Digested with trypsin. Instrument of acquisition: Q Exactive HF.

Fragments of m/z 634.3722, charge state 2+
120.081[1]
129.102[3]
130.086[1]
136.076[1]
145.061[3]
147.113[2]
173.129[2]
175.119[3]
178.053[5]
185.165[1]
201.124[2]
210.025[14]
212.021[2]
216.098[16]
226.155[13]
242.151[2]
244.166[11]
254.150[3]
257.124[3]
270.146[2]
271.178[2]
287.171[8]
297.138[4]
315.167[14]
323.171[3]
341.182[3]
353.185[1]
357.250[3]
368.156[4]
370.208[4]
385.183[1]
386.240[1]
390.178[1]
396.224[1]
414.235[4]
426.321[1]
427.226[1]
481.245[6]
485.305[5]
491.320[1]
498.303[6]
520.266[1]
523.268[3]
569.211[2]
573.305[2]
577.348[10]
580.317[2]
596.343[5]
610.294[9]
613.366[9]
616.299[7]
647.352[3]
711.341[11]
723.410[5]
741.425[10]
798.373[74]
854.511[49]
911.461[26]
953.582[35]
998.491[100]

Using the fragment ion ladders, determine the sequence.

From precursor m/z 634.3722 and charge 2+, the neutral mass comes to 1266.730 Da.

y-ion ladder, read starting at the C-terminus, from H2O plus a proton (19.018):
y1 147.113: +128.095 = K
y2 244.166: +97.053 = P
y3 357.250: +113.084 = L/I
y? 485.305: +128.055 = a gap that may be Q, or A + G (this step gives no order)
y? 613.366: +128.061 = Q
y? 741.425: +128.059 = Q
y? 854.511: +113.086 = L/I
y? 953.582: +99.071 = V
MH+ minus the last y ion: 314.16 = a gap that may be K + W, or Q + W (this step gives no order)

b ladder, starting at 1.007 for a proton, read from the N-terminus:
b2 145.061: +144.054 = a gap that may be G + S (this step gives no order)
b3 216.098: +71.037 = A
b4 315.167: +99.069 = V
b5 414.235: +99.068 = V

The steps fix <144.054>AVVLQQ<128.055>LPK, where a mass stands for residues that they leave open. Any L could be I.

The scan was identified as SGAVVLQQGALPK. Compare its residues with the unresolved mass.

SG weighs 144.053, for the gap of 144.054.
GA weighs 128.059, for the gap of 128.055.
Whole peptide: calculated 1266.730 Da, measured 1266.730.

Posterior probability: 99%
Explained peaks: 129.102 (y1-H2O); 130.086 (y1-NH3); 145.061 (b2); 147.113 (y1); 216.098 (b3); 226.155 (y2-H2O); 242.151 (int(GAL)); 244.166 (y2); 257.124 (int(QGA)); 287.171 (a4); 315.167 (b4); 357.250 (y3); 370.208 (int(LQQ)); 385.183 (int(QQGA)); 386.240 (a5); 396.224 (b5-H2O); 414.235 (b5); 485.305 (y5); 596.343 (y6-NH3); 613.366 (y6); 741.425 (y7); 854.511 (y8); 953.582 (y9)